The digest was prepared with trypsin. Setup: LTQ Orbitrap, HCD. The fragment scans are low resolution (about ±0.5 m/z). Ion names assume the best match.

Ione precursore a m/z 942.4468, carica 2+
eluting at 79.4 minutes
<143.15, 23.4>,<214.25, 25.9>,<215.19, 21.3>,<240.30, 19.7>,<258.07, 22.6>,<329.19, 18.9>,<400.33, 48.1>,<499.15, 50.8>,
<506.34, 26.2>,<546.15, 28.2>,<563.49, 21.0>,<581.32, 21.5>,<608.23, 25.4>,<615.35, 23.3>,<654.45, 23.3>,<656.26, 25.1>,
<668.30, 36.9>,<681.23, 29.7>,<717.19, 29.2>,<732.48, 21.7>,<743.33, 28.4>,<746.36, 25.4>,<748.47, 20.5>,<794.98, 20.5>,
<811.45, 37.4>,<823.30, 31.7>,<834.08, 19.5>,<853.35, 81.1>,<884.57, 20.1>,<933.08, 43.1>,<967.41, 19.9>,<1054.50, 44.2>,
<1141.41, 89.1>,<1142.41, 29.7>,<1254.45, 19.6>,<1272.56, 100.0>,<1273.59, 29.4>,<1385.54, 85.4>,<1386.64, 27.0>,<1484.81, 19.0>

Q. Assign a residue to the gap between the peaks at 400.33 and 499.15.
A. The gap comes to 98.82. The residue that fits is valine (V), residue mass 99.07.

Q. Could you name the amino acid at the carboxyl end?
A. Lysine, symbol K.

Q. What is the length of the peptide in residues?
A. 18 residues long.

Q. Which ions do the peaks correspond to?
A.
143.15: b2
214.25: b3
400.33: b5
499.15: b6
506.34: y4
743.33: b8
853.35: y7
933.08: p-H2O^2+
967.41: y8
1054.50: y9
1141.41: y10
1142.41: y10 M+1
1254.45: y11-H2O
1272.56: y11
1273.59: y11 M+1
1385.54: y12
1386.64: y12 M+1
1484.81: y13

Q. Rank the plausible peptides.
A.
* AAAADVIMSSNPSYMEVK	98%

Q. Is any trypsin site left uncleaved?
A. No, none.

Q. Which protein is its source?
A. Microsomal triglyceride transfer protein large subunit (mttp, A0A0R4IVV0), residues 539 to 556.

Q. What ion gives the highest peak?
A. m/z 1272.56 represents y11, namely the last 11 residues (MSSNPSYMEVK), charge 1+.

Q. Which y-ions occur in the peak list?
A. y4, y7, y8, y9, y10, y11, y12 and y13.